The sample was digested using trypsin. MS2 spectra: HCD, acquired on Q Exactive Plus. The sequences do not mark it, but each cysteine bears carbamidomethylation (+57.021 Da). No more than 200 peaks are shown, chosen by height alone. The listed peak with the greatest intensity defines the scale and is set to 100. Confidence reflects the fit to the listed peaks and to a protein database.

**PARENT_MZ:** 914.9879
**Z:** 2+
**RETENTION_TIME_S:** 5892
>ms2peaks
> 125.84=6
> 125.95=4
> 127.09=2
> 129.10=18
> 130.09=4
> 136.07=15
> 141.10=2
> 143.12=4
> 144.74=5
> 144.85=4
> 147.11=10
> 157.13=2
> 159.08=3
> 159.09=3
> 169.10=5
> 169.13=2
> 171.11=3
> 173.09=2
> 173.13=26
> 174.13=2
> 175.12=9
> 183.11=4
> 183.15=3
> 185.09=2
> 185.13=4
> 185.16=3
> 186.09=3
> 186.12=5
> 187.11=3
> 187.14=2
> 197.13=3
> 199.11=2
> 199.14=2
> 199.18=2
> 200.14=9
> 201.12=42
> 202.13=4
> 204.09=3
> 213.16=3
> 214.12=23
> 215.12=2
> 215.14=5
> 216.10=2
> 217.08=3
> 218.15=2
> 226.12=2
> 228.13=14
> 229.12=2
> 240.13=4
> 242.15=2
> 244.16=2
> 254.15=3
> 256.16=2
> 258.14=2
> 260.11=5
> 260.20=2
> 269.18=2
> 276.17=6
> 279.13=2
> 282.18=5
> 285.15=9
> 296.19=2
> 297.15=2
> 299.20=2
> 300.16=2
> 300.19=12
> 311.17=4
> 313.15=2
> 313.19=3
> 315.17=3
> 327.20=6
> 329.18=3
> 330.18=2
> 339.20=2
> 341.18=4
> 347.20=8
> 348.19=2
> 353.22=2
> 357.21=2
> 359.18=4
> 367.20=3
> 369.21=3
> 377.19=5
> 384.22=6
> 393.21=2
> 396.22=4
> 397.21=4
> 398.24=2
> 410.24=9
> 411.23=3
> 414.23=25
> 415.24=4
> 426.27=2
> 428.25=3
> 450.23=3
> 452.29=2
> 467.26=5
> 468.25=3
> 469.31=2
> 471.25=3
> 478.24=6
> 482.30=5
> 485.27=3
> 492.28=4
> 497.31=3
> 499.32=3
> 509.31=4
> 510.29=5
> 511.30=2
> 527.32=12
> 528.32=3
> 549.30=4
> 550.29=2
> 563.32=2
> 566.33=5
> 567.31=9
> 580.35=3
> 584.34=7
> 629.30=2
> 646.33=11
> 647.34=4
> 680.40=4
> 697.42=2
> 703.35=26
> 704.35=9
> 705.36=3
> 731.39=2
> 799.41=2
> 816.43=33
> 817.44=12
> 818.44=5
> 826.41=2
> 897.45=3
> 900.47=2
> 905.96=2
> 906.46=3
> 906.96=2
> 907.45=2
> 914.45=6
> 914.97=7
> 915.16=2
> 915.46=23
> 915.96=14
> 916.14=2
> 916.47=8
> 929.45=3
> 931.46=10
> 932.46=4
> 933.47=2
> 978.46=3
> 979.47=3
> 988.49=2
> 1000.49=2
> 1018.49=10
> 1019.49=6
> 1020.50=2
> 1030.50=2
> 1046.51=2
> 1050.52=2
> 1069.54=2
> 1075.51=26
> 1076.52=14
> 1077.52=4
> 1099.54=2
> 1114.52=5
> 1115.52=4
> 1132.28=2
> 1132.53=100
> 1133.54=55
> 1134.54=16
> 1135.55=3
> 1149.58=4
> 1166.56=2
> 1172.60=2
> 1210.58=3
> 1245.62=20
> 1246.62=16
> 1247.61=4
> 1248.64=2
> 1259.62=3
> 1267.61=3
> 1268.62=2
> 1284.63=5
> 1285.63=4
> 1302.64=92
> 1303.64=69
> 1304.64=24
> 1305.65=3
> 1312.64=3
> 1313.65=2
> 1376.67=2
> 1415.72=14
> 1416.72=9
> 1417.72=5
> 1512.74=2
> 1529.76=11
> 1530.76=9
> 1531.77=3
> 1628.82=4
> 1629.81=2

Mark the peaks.
- y12, 1132.53
- y14, 1302.64
- y14 M+1, 1303.64
- y12 M+1, 1133.54
- b2, 201.12
- y8, 816.43
- a2, 173.13
- y11, 1075.51
- y7, 703.35
- b4, 414.23
- y14 M+2, 1304.64
- internal-VN, 214.12
- y13, 1245.62
- y12 M+2, 1134.54
- y13 M+1, 1246.62
- internal-NI, 228.13
- y11 M+1, 1076.52
- y15, 1415.72
- b3, 300.19
- b5, 527.32
- y8 M+1, 817.44
- y6, 646.33
- y16, 1529.76
- y10, 1018.49
- y9, 931.46
- internal-NI-CO, 200.14
- y15 M+1, 1416.72
- y7 M+1, 704.35
- internal-NIG, 285.15
- b6-NH3, 567.31
- y16 M+1, 1530.76
- y1, 175.12
- y3, 347.20
- b6, 584.34
- prec^2, 914.97
- y10 M+1, 1019.49
- y4, 478.24
- internal-VNIG, 384.22
- internal-VNI, 327.20
- y2, 276.17
- internal-VN-CO, 186.12
- b5-NH3, 510.29
- b6-H2O, 566.33
- internal-PA, 169.10
- y15 M+2, 1417.72
- y8 M+2, 818.44
- b3-H2O, 282.18
- y14-H2O, 1284.63
- y12-H2O, 1114.52
- b4-H2O, 396.22
- y9 M+1, 932.46
- b7-NH3, 680.40
- y12-H2O M+1, 1115.52
- y11 M+2, 1077.52
- y6 M+1, 647.34
- b2 M+1, 202.13
- internal-IG-CO, 143.12
- b4-NH3, 397.21
- b5-H2O, 509.31
- b2-H2O, 183.11
- b4 M+1, 415.24
- y17, 1628.82
- y14-H2O M+1, 1285.63
- prec-NH3^2, 906.46
- internal-IGGS, 315.17
- internal-IG, 171.11
- internal-VVN, 313.19
- y14 M+3, 1305.65
- b5 M+1, 528.32
- y7 M+2, 705.36
- y16 M+2, 1531.77
- a5, 499.32
- prec-NH3^2 M+1, 906.96
- b7, 697.42
- y8-NH3, 799.41
- y10 M+2, 1020.50
- b5-NH3 M+1, 511.30
- internal-DL, 229.12
- y16-NH3, 1512.74
- internal-AT, 173.09
- internal-LGPA, 339.20
- internal-VV, 199.14
- internal-VN M+1, 215.12
- internal-PA-CO, 141.10
- internal-GPA, 226.12
- internal-NIGI, 398.24
- y17 M+1, 1629.81
- y3-NH3, 330.18
- y6-NH3, 629.30
- a2 M+1, 174.13

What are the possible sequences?
TVVNIGIGGSDLGPAMATR
Confidence: good, 90%
Runners-up: nothing close

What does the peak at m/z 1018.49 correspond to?
m/z 1018.49 is due to y10, that is, the last 10 residues (SDLGPAMATR), charge 1+.